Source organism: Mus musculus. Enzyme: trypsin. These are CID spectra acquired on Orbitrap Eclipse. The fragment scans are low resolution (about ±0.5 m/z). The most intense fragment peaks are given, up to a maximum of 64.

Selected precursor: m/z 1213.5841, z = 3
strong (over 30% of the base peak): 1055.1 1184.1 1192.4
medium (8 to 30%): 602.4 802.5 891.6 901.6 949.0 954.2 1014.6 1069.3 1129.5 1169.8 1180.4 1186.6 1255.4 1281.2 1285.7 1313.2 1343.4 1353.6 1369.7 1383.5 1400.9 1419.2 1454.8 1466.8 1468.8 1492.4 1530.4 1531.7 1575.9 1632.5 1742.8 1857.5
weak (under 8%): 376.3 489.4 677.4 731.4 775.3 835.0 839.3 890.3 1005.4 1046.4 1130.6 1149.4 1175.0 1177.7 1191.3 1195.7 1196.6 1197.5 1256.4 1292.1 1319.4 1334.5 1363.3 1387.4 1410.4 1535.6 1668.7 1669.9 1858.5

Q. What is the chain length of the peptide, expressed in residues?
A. It has 28 residues.

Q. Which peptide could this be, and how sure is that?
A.
1. [+229.1629]-EAM[+15.9949]FDDDADQFPDDLSLDHSDLVAELLK[+229.1629]	0.99

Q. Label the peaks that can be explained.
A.
ion	m/z
y1	376.3
y2	489.4
y3	602.4
y10^2+	677.4
y4	731.4
y5	802.5
y13^2+	835.0
b5	839.3
y14^2+	891.6
y6	901.6
y15^2+	949.0
b6	954.2
y7	1014.6
y17^2+	1055.1
b7	1069.3
y8	1129.5
y8 13C	1130.6
y19-NH3^2+ or y19-H2O^2+	1184.1
y19^2+	1192.4
b9	1255.4
b9 13C	1256.4
y21^2+	1285.7
b21^2+	1313.2
y22^2+	1343.4
y10	1353.6
b22^2+	1369.7
b10	1383.5
y23^2+	1400.9
b23^2+	1419.2
b24^2+	1454.8
y11	1468.8
b11	1530.4
y25^2+	1531.7
b26^2+	1575.9
b27^2+ or y27-NH3^2+	1632.5
b13	1742.8
b14	1857.5
b14 13C	1858.5

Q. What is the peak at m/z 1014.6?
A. m/z 1014.6 is assigned as y7, that is, the last 7 residues (LVAELLK), charge 1+.

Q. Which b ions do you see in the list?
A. b5, b6, b7, b9, b10, b11, b13, b14, b21, b22, b23, b24 and b26.

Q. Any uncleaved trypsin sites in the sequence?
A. None.

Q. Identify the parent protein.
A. CLIP-associating protein 2 (Clasp2, Q8BRT1), residues 1030 to 1057.